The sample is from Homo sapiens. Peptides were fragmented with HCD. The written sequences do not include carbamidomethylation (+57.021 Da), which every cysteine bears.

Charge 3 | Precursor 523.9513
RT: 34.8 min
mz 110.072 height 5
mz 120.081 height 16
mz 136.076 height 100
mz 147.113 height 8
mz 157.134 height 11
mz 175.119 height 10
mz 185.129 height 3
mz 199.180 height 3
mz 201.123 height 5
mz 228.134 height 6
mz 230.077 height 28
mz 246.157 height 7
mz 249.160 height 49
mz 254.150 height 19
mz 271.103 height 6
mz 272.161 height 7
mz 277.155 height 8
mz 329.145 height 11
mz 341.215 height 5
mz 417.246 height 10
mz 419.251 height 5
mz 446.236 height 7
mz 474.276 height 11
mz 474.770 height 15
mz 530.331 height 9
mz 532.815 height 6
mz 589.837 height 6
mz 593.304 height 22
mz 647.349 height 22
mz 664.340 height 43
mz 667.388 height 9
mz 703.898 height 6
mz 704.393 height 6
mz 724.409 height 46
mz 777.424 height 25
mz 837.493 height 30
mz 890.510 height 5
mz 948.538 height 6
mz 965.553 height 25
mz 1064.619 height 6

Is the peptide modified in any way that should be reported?
The answer is no.

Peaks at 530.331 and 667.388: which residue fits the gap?
They sit 137.057 apart, and that matches histidine (H) (residue mass 137.059).

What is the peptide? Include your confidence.
#1 YLDNVQLGHILER - 0.99

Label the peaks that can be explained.
110.072: imm H
136.076: imm Y
175.119: y(1)
228.134: internal VQ
230.077: internal DN
249.160: a(2)
277.155: b(2)
329.145: internal DNV
417.246: y(3)
419.251: y(7) 2+
474.276: y(8)-H2O 2+
474.770: y(8)-NH3 2+
530.331: y(4)
532.815: y(9) 2+
589.837: y(10) 2+
647.349: y(11) 2+
667.388: y(5)
703.898: y(12) 2+
704.393: y(12) 2+ iso1
724.409: y(6)
837.493: y(7)
965.553: y(8)
1064.619: y(9)

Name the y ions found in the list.
y1, y3, y4, y5, y6, y7, y8, y9, y10, y11 and y12.

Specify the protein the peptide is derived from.
ATP-binding cassette sub-family D member 3 (ABCD3, P28288), residues 545 to 557.

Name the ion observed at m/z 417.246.
m/z 417.246 is identified as y(3), representing the last 3 residues (LER), charge 1+.